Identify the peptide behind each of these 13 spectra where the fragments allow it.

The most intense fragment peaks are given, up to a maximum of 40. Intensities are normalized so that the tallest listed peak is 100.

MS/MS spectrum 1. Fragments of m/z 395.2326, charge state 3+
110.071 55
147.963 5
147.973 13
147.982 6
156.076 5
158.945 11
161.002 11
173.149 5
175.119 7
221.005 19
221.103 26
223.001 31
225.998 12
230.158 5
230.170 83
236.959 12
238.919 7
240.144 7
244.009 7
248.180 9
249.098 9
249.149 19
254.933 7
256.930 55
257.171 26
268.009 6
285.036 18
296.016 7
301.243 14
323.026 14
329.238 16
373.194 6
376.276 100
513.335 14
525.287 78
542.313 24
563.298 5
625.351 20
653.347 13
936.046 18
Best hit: no peptide assigned

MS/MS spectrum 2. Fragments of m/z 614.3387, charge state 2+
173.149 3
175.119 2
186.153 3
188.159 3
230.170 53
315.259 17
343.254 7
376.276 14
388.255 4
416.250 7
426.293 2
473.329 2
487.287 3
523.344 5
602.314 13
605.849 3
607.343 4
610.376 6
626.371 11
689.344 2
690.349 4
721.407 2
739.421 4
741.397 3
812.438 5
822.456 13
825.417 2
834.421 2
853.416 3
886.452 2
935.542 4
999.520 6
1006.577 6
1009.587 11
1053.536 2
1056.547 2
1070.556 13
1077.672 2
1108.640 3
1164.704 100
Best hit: no reliable match

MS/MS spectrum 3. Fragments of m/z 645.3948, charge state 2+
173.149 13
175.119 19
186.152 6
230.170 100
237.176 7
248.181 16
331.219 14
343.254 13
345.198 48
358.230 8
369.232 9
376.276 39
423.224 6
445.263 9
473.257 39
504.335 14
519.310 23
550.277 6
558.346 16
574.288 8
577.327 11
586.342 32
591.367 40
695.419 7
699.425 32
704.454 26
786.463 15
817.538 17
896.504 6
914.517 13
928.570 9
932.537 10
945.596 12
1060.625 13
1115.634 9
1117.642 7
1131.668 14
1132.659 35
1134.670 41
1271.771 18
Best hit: (tmt)-DQLLSQK(tmt)
ID confidence: 0.95
PTMs: a TMT 6/10/11-plex tag on the N-terminus and a TMT 6/10/11-plex tag on K7; Theoretical neutral mass: 1288.7756 Da; Intensity explained: 60%
Peak labels: 230.170 tag ion, 345.198 b1, 591.367 y3, 473.257 b2, 376.276 y1, 699.425 b4, 586.342 b3, 704.454 y4, 817.538 y5, 558.346 a3, 786.463 b5, 504.335 y2, 914.517 b6, 945.596 y6, 445.263 a2, 928.570 y6-17, 896.504 b6-18

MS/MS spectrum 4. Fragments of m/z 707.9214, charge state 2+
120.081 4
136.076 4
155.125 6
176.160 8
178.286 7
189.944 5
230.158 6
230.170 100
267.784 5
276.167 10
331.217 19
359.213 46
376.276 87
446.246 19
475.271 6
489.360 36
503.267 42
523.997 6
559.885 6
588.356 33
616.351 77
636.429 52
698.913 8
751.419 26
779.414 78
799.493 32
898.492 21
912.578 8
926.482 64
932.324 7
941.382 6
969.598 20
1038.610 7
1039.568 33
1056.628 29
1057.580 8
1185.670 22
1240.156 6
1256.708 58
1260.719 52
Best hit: unidentified

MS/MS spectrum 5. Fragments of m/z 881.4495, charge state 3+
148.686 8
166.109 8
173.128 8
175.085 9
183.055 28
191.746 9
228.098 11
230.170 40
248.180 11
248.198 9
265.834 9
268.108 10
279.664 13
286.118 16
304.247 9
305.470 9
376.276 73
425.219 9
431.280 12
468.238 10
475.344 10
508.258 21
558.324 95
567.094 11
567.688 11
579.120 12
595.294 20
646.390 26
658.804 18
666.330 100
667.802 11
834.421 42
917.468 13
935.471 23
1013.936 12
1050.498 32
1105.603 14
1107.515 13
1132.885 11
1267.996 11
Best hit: no confident match

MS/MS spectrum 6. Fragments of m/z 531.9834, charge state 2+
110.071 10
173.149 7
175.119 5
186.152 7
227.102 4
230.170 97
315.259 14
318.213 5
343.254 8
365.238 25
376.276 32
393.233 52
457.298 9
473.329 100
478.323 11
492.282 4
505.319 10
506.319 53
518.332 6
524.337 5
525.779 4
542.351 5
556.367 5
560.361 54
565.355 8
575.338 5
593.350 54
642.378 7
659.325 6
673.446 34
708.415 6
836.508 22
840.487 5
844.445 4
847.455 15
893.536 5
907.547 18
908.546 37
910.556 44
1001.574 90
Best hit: unidentified

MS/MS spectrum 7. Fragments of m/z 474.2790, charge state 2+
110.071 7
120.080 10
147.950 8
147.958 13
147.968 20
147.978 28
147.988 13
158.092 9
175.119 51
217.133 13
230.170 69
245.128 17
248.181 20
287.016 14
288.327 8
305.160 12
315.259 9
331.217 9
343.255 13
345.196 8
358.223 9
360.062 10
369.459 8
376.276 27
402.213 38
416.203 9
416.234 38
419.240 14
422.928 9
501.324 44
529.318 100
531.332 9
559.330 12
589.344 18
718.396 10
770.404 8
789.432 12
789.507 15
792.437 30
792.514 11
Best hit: none found

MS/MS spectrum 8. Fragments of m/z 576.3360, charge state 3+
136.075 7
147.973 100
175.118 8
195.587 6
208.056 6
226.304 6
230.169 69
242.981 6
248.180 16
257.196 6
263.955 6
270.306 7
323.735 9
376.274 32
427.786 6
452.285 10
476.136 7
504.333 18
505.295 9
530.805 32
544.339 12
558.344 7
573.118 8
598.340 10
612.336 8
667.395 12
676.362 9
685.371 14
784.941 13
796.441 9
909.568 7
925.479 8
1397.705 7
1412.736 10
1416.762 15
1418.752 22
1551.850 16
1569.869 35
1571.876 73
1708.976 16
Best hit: (tmt)-SK(tmt)QEEYQK(tmt)
ID confidence: 0.90
PTMs: a TMT 6/10/11-plex tag on the N-terminus, a TMT 6/10/11-plex tag on K2 and a TMT 6/10/11-plex tag on K8; Theoretical neutral mass: 1725.9870 Da; Intensity explained: 30%; Taxon: Canis lupus
Peak labels: 230.169 tag ion, 530.805 b5^2+, 376.274 y1, 504.333 y2, 667.395 y3, 676.362 b7^2+, 796.441 y4, 925.479 y5, 612.336 b6^2+, 136.075 immonium Y

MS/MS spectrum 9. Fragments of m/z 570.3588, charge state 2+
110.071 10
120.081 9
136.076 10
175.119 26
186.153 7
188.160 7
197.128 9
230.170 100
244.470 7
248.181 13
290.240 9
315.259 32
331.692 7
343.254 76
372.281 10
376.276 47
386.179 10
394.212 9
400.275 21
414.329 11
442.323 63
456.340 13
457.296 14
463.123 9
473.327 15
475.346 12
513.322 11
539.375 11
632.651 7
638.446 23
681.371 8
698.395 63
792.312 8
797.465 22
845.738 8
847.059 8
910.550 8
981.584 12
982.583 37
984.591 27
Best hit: (tmt)-LVPVVNNR
ID confidence: 0.70
Alternatives: none of these (0.30)
Peak labels: 230.170 tag ion, 343.254 b1, 442.323 b2, 698.395 y6, 315.259 a1, 175.119 y1, 638.446 b4, 797.465 y7, 539.375 b3, 414.329 a2, 386.179 y3-17, 197.128 int(VP), 681.371 y6-17

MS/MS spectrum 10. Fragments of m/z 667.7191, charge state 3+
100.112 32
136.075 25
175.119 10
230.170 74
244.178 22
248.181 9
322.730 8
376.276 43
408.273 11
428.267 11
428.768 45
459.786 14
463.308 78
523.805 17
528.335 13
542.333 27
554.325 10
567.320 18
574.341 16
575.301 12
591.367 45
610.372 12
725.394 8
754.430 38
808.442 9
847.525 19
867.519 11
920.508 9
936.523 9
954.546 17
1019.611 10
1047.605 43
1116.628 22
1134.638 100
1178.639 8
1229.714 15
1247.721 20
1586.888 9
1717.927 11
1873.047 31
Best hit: no reliable match

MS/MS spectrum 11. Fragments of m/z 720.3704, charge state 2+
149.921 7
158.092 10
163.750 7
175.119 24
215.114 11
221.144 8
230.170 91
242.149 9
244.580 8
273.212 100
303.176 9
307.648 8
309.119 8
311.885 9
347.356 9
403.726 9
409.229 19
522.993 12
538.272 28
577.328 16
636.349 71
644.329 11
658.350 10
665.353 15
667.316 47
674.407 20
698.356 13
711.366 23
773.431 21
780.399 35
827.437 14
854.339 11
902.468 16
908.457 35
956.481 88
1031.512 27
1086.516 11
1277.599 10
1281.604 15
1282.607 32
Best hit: no peptide assigned

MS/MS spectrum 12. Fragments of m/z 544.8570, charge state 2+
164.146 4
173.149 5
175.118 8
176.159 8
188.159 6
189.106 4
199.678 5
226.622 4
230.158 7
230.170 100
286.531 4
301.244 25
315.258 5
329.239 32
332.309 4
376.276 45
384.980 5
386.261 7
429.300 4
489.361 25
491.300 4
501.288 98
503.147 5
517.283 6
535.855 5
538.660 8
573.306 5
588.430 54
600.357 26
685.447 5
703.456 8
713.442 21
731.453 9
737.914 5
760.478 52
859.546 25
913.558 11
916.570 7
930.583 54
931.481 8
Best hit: unidentified

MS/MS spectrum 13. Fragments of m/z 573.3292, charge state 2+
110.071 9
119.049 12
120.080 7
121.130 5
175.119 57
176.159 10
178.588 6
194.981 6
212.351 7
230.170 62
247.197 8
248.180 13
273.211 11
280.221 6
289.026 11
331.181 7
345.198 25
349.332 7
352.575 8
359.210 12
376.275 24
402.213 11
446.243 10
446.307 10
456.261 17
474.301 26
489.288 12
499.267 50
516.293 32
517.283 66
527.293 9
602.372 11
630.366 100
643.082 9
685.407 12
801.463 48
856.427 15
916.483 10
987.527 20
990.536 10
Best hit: (tmt)-DTALPPFR
ID confidence: 0.55
Alternatives: none of these (0.45)
Peak labels: 630.366 b4, 517.283 b3, 230.170 tag ion, 175.119 y1, 499.267 b3-18, 801.463 y7, 516.293 y4, 345.198 b1, 489.288 a3, 402.213 y3-17, 602.372 a4, 446.243 b2, 120.080 immonium F

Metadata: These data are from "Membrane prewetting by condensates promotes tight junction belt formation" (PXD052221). The sample was taken from Canis lupus familiaris. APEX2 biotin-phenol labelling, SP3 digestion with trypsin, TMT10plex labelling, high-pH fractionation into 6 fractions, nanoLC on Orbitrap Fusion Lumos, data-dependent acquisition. Enzyme used for proteolysis: trypsin. Tandem mass spectra were obtained on Orbitrap Fusion Lumos.